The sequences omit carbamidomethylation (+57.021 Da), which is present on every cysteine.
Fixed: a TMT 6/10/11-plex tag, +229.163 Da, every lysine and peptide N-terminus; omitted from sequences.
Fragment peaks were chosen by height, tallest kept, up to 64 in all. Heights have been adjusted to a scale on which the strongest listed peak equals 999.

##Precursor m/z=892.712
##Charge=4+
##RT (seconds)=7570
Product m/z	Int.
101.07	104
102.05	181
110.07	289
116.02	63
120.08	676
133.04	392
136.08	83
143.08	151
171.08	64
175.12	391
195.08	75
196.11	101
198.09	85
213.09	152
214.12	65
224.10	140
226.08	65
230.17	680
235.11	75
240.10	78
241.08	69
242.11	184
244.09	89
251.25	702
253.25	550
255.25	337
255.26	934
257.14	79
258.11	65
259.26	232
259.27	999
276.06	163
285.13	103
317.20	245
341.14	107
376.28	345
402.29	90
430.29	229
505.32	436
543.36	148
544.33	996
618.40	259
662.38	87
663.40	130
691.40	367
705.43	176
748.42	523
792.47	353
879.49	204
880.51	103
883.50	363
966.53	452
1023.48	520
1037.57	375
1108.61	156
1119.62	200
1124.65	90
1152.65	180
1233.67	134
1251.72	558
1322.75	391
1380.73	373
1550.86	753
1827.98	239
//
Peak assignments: y1+ +K (376.28), y2+ +E (505.32), y3+ +L (618.40), y4+ +S (705.43), y5+ +S (792.47), y6+ +S (879.49), y7+ +S (966.53), y8+ +A (1037.57), y9+ +A (1108.61), b5+ (1152.65), b6+ +V (1251.72), b7+ +A (1322.75), b9+ +LD (1550.86), a5+ (1124.65), Q immonium (101.07), E immonium (102.05), F immonium (120.08), C(cam) immonium (133.04), Y immonium (136.08), intact tag (230.17)
ID: EKLCYVALDFEQEM[Oxidation]QTAASSSSLEK
Chance of being right: 99%
Other candidates: none
Calculated mass: 3566.8093 Da
Intensity explained: 38%
Backbone bonds with an ion: 13 of 24
Precursor neutral mass: 3566.819 Da

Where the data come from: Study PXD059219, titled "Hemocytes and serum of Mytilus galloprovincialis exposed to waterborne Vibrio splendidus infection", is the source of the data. The biological source of the sample is Mytilus galloprovincialis. The proteins underwent trypsin digestion. The mass spectrometer was LTQ Orbitrap Elite.